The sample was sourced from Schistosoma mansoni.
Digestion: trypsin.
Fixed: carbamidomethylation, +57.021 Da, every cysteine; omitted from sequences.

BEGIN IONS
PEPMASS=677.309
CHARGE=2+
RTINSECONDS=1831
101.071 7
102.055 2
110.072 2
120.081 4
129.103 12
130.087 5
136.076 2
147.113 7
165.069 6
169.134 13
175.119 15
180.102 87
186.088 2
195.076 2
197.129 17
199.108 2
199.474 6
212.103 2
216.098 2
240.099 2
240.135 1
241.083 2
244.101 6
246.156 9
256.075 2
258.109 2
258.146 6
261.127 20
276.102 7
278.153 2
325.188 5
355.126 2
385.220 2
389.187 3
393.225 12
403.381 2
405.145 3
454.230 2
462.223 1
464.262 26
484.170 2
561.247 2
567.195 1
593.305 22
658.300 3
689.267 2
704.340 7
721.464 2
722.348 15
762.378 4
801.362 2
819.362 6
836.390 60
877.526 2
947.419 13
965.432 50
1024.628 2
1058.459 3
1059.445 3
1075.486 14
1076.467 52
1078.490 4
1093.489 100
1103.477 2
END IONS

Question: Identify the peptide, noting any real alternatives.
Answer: LM[Oxidation]QENEEAFAR
How sure: 99%
Runners-up: none

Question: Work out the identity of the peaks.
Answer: 1093.49 = y9; 836.39 = y7; 1076.47 = y9-NH3; 965.43 = y8; 464.26 = y4; 593.31 = y5; 261.13 = b2; 197.13 = b2-CH4SO; 722.35 = y6; 175.12 = y1; 1075.49 = y9-H2O; 947.42 = y8-H2O; 393.23 = y3; 246.16 = y2; 101.07 = Imm-Q; 704.34 = y6-H2O; 276.10 = internal M[Oxidation]Q; 819.36 = y7-NH3; 325.19 = b3-CH4SO; 120.08 = Imm-F; 389.19 = b3; 405.15 = internal M[Oxidation]QE; 102.06 = Imm-E; 454.23 = b4-CH4SO; 240.10 = internal QE-H2O; 258.11 = internal QE

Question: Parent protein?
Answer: Putative merlin/moesin/ezrin/radixin (G4VND1), residues 342 to 352.

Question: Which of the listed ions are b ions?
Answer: b2 and b3.

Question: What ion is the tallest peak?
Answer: The signal at m/z 1093.489 is annotated y9: the last 9 residues (QENEEAFAR), charge 1+.